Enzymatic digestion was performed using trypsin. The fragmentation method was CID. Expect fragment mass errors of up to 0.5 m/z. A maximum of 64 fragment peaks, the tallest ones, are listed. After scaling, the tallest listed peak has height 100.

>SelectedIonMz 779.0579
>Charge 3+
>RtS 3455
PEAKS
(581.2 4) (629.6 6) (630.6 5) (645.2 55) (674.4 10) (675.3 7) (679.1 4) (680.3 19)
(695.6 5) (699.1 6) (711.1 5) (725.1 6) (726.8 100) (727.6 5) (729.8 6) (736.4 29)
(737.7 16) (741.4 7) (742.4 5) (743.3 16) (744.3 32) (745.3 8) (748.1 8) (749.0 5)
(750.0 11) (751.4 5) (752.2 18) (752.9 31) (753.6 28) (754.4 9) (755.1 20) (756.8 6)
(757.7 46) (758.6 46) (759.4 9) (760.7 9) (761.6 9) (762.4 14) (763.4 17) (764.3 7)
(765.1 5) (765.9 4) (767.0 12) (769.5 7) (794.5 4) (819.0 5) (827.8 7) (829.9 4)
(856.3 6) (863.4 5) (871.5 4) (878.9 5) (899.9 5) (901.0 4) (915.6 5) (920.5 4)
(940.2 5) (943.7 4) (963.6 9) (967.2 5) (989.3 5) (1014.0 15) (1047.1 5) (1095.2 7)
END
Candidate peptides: none found
Observed mass: 2334.152 Da